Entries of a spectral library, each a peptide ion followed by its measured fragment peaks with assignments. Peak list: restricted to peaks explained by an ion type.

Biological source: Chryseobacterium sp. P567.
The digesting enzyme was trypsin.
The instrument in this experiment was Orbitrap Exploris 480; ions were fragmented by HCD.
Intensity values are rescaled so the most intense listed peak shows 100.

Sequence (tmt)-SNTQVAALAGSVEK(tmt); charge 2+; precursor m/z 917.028
* 230.170 -> 100 "whole tag"
* 317.202 -> 18 "b1"
* 376.276 -> 92 "y1"
* 431.245 -> 22 "b2"
* 504.296 -> 13 "a3"
* 505.319 -> 38 "y2"
* 532.292 -> 29 "b3"
* 604.386 -> 20 "y3"
* 632.356 -> 19 "a4"
* 660.352 -> 87 "b4"
* 691.419 -> 18 "y4"
* 731.424 -> 19 "a5"
* 748.440 -> 64 "y5"
* 759.419 -> 76 "b5"
* 819.476 -> 69 "y6"
* 830.455 -> 66 "b6"
* 901.493 -> 74 "b7"
* 908.022 -> 40 "p-18(2+)"
* 908.517 -> 55 "p-17(2+)"
* 932.560 -> 42 "y7"
* 1003.597 -> 45 "y8"
* 1014.576 -> 45 "b8"
* 1074.634 -> 81 "y9"
* 1085.615 -> 38 "b9"
* 1173.705 -> 32 "y10"
* 1301.759 -> 13 "y11"
* 1457.779 -> 14 "b13"
Posterior probability: 99%

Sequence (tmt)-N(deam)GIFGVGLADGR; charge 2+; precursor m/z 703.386
* 120.080 -> 6 "Imm-F"
* 158.092 -> 7 "y1-17"
* 175.119 -> 13 "y1"
* 230.170 -> 49 "whole tag"
* 232.140 -> 100 "y2"
* 330.140 -> 8 "y3-17"
* 345.197 -> 48 "b1"
* 347.167 -> 16 "y3"
* 719.388 -> 8 "b5"
* 875.477 -> 10 "b7"
* 1061.572 -> 46 "y11"
* 1174.627 -> 11 "b10"
Posterior probability: 99%

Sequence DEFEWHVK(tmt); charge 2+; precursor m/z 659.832
* 110.071 -> 34 "Imm-H"
* 120.081 -> 42 "Imm-F"
* 159.091 -> 18 "Imm-W"
* 209.139 -> 7 "internal HV-28"
* 217.082 -> 17 "a2"
* 230.170 -> 24 "whole tag"
* 237.135 -> 7 "internal HV"
* 245.077 -> 61 "b2"
* 249.123 -> 6 "internal EF-28"
* 277.118 -> 24 "internal EF"
* 324.146 -> 13 "internal WH"
* 376.276 -> 100 "y1"
* 391.232 -> 11 "y4-17(2+)"
* 392.145 -> 24 "b3"
* 399.745 -> 17 "y4(2+)"
* 455.258 -> 8 "y5-18(2+)"
* 475.344 -> 98 "y2"
* 521.187 -> 17 "b4"
* 537.798 -> 7 "y6(2+)"
* 612.402 -> 80 "y3"
* 798.481 -> 29 "y4"
* 927.524 -> 9 "y5"
Posterior probability: 99%

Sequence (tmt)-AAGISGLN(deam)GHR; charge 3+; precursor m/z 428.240
* 110.071 -> 20 "Imm-H"
* 145.061 -> 4 "internal SG"
* 175.119 -> 32 "y1"
* 185.103 -> 6 "y3(2+)"
* 230.170 -> 36 "whole tag"
* 242.617 -> 10 "y4(2+)"
* 299.159 -> 5 "y5(2+)"
* 301.207 -> 11 "b1"
* 369.199 -> 58 "y3"
* 372.245 -> 21 "b2"
* 401.271 -> 5 "a3"
* 466.215 -> 7 "y4-18"
* 467.199 -> 14 "y4-17"
* 484.226 -> 100 "y4"
* 514.355 -> 24 "a4"
* 542.351 -> 39 "b4"
* 597.310 -> 14 "y5"
* 629.382 -> 21 "b5"
* 654.332 -> 21 "y6"
* 668.393 -> 13 "b6-18"
* 686.403 -> 44 "b6"
* 723.351 -> 4 "y7-18"
* 741.363 -> 23 "y7"
Posterior probability: 99%